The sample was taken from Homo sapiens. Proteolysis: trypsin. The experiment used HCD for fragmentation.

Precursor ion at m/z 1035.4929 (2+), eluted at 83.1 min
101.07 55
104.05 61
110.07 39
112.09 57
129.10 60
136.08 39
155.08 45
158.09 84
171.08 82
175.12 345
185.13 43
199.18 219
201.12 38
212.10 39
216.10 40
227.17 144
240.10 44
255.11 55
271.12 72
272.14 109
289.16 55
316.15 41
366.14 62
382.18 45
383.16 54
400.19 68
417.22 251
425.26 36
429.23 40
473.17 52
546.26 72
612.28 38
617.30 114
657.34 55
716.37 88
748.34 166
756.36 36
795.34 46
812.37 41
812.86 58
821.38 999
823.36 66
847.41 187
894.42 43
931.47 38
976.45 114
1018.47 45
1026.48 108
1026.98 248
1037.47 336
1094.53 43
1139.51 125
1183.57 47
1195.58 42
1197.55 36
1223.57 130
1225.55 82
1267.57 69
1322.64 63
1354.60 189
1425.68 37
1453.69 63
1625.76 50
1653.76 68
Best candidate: ILSDMRSQYEVMAEQNR
Assignment confidence: 99%
Molecular formula: C85H140N26O30S2 | Precursor error: +2.0 ppm | Bond coverage: 13 of 16 | Species: Homo sapiens | Observed mass: 2068.971 Da | Order not shown by the fragments: S3-D4, M5-R6
Labelled peaks:
101.07,Q immonium
104.05,M immonium
112.09,R-NH3 immonium
136.08,Y immonium
158.09,y1-NH3
175.12,y1
199.18,a2
201.12,internal LS
216.10,internal SQ
227.17,b2
272.14,y2-NH3
289.16,y2
316.15,internal LSD
400.19,y3-NH3
417.22,y3
429.23,b4
546.26,y4
617.30,y5
716.37,b6
748.34,y6
812.37,y13-H2O^2
812.86,y13-NH3^2
821.38,y13^2
847.41,y7
931.47,b8
976.45,y8
1026.48,p-H2O^2
1026.98,p-NH3^2
1094.53,b9
1139.51,y9
1195.58,a10
1223.57,b10
1267.57,y10
1322.64,b11
1354.60,y11
1425.68,a12
1453.69,b12
1625.76,a14
1653.76,b14